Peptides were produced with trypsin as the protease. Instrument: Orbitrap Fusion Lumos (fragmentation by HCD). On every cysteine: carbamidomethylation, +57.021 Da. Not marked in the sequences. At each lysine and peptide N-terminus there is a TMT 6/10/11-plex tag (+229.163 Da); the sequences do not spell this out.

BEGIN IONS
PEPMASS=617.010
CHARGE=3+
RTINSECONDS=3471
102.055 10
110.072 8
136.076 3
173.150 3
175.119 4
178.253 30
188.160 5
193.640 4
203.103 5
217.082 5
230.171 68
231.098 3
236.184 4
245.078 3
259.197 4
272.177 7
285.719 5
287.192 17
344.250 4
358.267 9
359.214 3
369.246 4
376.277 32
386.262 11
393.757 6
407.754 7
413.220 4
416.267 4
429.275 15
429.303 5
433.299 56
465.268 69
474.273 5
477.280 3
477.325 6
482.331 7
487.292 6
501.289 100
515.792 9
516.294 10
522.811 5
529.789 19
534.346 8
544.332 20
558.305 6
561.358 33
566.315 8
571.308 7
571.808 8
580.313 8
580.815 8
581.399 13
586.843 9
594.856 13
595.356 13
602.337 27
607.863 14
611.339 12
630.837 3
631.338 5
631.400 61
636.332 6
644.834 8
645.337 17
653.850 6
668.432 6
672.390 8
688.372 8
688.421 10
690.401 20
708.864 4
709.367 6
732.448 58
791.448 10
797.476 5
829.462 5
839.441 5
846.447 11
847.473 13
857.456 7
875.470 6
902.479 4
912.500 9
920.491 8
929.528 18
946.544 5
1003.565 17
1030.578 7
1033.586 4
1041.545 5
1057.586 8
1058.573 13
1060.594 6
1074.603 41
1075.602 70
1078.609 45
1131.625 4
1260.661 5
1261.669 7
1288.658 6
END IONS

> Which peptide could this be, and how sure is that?
1) RLVSEDETEQGK (prob. 99%)

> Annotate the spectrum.
imm E 102.055 | b1++ 193.640 | whole tag 230.171 | y1-H2O 358.267 | y1 376.277 | b5++ 407.754 | y2-NH3 416.267 | y2 433.299 | b6++ 465.268 | b2-NH3 482.331 | b7++ 529.789 | y3-NH3 544.332 | y3 561.358 | b8-H2O++ 571.308 | b8-H2O++ isotope 571.808 | b8++ 580.313 | b8++ isotope 580.815 | b3-NH3 581.399 | precursor-NH3+++ 611.339 | b9++ 644.834 | b4-NH3 668.432 | y4-H2O 672.390 | y4 690.401 | b10++ 708.864 | b10++ isotope 709.367 | y5 791.448 | b5-NH3 797.476 | y6-H2O 902.479 | b6-NH3 912.500 | y6 920.491 | b6 929.528 | a7 1030.578 | b7-NH3 1041.545 | b7 1058.573 | a9 1260.661 | a9 isotope 1261.669 | b9 1288.658

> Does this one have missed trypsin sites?
After R1; 1 in total.

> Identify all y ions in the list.
y1, y2, y3, y4, y5 and y6.